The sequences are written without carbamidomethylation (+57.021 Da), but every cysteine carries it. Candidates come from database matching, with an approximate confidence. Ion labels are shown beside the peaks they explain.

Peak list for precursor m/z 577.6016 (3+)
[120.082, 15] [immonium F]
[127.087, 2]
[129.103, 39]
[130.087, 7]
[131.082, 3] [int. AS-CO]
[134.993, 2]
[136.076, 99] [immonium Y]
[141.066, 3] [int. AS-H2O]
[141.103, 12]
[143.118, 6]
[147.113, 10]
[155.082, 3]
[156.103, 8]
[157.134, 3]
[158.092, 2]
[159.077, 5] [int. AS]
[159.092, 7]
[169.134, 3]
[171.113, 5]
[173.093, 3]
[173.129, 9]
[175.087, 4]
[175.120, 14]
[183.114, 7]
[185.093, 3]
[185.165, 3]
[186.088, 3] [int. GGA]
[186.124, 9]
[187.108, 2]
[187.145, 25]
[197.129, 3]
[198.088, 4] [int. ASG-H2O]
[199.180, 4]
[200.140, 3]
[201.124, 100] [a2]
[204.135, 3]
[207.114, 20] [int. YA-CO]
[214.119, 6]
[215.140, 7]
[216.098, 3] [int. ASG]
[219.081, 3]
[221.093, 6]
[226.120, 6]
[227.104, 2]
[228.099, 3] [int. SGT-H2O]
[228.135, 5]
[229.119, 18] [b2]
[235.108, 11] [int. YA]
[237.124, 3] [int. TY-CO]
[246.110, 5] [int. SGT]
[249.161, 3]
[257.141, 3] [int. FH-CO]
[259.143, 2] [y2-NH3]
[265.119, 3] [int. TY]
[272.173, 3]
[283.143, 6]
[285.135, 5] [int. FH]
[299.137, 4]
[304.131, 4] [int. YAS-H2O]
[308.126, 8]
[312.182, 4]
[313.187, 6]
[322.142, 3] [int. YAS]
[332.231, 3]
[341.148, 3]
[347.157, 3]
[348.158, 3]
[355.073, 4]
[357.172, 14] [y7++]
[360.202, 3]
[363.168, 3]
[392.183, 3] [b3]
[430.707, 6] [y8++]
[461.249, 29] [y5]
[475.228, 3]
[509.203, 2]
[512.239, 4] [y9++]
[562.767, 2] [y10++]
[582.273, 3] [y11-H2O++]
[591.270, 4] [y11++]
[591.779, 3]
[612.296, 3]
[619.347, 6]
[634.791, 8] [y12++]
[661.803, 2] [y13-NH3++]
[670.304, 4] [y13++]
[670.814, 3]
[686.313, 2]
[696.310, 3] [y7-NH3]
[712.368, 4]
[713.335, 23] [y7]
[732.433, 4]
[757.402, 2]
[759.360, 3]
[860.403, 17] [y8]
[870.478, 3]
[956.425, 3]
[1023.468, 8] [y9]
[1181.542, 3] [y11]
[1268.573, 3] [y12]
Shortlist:
1. DIYASGTYFHDGGART (0.99)
Modifications: none
Formula: C76H107N21O26
Share of listed intensity explained: 58%
Bond coverage: 9 of 15
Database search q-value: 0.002
Neutral mass: 1729.783 Da
Residues whose order the peaks leave open: D1-I2, H10-D11, G12-T16

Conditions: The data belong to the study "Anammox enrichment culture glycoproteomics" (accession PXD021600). The study covers Candidatus Kuenenia stuttgartensis and Candidatus Brocadia sapporoensis. Experimental condition: material: enrichment culture biomass. The peptides result from digestion with trypsin. Spectra from Q Exactive, fragmentation method HCD.